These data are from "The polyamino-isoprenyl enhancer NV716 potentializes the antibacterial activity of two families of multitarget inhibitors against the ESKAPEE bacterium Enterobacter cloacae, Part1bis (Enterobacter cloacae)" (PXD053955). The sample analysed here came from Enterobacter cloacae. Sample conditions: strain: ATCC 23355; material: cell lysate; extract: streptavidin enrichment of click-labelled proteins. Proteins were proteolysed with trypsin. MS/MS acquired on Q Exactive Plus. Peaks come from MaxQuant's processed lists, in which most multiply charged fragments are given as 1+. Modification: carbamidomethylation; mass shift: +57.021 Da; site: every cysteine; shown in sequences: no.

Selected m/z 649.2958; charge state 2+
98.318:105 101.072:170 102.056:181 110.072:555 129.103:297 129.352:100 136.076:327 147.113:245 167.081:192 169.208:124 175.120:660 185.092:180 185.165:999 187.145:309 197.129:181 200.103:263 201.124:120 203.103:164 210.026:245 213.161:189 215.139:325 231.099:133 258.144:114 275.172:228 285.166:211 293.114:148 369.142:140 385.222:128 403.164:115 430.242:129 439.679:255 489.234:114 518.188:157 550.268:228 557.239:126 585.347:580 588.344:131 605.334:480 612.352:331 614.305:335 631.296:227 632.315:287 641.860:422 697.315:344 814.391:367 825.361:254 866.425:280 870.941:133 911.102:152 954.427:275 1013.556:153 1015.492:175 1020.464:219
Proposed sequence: LTEEQM(+15.99)NNFR (very high, 99%)
Modified residues: oxidation on M6
Formula: C53H84N16O20S
Calculated mass: 1296.5769 Da
Bond coverage: 6 of 9
Neutral mass: 1296.577 Da
Order not shown by the fragments: L1-T2, N7-F9
Peaks accounted for: [(175.120, "y1"), (697.315, "y5"), (215.139, "b2"), (187.145, "a2"), (954.427, "y7"), (825.361, "y6"), (550.268, "y4"), (102.056, "immonium E"), (197.129, "b2-H2O"), (101.072, "immonium Q")]